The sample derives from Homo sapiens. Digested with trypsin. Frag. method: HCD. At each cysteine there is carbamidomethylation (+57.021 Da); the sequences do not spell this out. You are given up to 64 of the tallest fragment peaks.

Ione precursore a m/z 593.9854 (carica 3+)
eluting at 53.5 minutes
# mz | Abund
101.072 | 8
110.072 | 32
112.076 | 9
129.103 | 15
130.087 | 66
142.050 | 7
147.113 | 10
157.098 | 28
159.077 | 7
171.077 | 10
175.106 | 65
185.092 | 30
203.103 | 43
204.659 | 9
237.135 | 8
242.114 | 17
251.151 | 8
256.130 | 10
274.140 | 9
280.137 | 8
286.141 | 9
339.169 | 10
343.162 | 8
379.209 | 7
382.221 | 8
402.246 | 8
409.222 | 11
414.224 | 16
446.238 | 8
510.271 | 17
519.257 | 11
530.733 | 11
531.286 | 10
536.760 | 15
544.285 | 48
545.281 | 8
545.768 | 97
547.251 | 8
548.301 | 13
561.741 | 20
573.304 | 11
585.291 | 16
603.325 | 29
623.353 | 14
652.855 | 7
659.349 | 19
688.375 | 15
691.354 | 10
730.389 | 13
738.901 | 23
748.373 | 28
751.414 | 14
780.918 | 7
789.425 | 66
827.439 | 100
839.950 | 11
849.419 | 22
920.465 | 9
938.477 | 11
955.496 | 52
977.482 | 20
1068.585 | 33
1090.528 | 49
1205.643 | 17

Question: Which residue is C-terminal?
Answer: Arginine (R)

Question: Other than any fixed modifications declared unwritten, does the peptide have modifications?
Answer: None to report.

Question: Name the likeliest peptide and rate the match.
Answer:
1. TTTTAVHIQPAQEQVR: 99%

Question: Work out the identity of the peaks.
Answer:
- y3, 402.246
- y4, 531.286
- y5, 659.349
- y6, 730.389
- y7, 827.439
- y7^2, 414.224
- y8, 955.496
- y9, 1068.585
- y10, 1205.643
- y10^2, 603.325
- y11^2, 652.855
- y12^2, 688.375
- y13^2, 738.901
- y14^2, 789.425
- y15^2, 839.950
- b2, 203.103
- y8-NH3, 938.477
- y14-NH3^2, 780.918
- b2-H2O, 185.092
- b3-H2O, 286.141
- a2, 175.106
- internal-VH, 237.135
- internal-HI, 251.151
- internal-TTA-H2O, 256.130
- internal-TTA, 274.140
- internal-HIQ, 379.209
- internal-TAVH, 409.222
- imm(Q), 101.072
- imm(H), 110.072

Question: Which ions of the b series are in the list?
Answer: b2.